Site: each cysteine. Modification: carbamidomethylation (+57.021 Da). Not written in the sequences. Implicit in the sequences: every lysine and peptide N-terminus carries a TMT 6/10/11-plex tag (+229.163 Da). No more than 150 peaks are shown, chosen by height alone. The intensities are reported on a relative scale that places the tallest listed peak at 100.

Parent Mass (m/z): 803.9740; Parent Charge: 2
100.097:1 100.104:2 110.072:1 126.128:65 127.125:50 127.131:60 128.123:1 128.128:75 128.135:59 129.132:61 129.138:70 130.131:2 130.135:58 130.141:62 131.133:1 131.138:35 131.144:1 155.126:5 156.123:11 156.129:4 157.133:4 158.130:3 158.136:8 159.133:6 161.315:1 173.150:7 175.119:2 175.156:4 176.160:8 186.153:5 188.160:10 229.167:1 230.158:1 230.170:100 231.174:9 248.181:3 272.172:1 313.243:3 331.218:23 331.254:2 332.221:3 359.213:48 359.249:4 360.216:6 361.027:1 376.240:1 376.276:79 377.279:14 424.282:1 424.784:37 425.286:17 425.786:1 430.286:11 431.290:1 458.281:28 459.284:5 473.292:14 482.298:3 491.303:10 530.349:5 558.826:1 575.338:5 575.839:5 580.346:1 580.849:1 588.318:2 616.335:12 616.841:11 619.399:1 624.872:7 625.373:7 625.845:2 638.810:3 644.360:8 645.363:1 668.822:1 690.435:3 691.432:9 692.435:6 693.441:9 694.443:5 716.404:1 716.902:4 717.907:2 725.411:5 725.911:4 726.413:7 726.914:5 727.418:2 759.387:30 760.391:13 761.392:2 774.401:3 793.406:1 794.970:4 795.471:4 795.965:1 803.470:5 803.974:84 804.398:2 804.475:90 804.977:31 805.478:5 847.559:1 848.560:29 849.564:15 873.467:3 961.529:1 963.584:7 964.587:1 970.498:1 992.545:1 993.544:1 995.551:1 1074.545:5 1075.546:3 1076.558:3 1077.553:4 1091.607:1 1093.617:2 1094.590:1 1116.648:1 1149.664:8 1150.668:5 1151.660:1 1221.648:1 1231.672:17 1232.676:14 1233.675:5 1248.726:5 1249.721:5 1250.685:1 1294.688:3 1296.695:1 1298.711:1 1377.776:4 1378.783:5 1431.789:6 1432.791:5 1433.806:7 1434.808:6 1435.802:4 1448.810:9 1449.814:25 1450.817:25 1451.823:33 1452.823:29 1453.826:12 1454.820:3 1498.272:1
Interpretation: EVWDKDK [99%]
Modified residues: only the fixed ones
Intensity explained: 75%
Backbone bonds with an ion: 6 of 6
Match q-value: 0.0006
Protein: Nebulin (Neb, A0A571BF58)
Protein positions: 4664-4670
Taxon: Mus musculus
Measured neutral mass: 1605.933 Da
Order not shown by the fragments: none
Peak annotations: y1 (376.276); y2 (491.303); y3 (848.560); y4 (963.584); y4++ (482.298); y5 (1149.664); y5++ (575.338); y6 (1248.726); y6++ (624.872); b1 (359.213); b2 (458.281); b3 (644.360); b4 (759.387); b5 (1116.648); b5++ (558.826); b6 (1231.672); b6++ (616.335); y1-NH3 (359.249); y2-H2O (473.292); a1 (331.218); a2 (430.286); precursor-H2O++ (794.970); precursor++ (803.974); int(DKD) (588.318); int(WDKD) (774.401); cleaved tag (230.170); reporter ion (126.128); reporter ion (127.125); reporter ion (127.131); reporter ion (128.123); reporter ion (128.128); reporter ion (128.135); reporter ion (129.132); reporter ion (129.138); reporter ion (130.131); reporter ion (130.135); reporter ion (130.141); reporter ion (131.133); reporter ion (131.138); reporter ion (131.144); cleaved tag M+1 (231.174); a1 M+1 (332.221); b1 M+1 (360.216); y1 M+1 (377.279); a2 M+1 (431.290); b2 M+1 (459.284); y5++ M+1 (575.839); b6++ M+1 (616.841); y6++ M+1 (625.373); b3 M+1 (645.363); b4 M+1 (760.391); b4 M+2 (761.392); precursor-H2O++ M+1 (795.471); precursor++ M+1 (804.475); precursor++ M+2 (804.977); precursor++ M+3 (805.478); y3 M+1 (849.564); y4 M+1 (964.587); y5 M+1 (1150.668); b6 M+1 (1232.676); b6 M+2 (1233.675); y6 M+1 (1249.721)

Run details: The sample is from Mus musculus. Conditions of this sample: strain: C57BL/6 background; material: tibialis anterior muscle; health: mixed: healthy and Duchenne muscular dystrophy models; multiplexed genotypes: wild type, mdx, mdx52 (3 mice each); fraction: IEF fraction 53. Proteolytic enzyme: trypsin. Peptides were fragmented with HCD and the spectra were recorded on Q Exactive.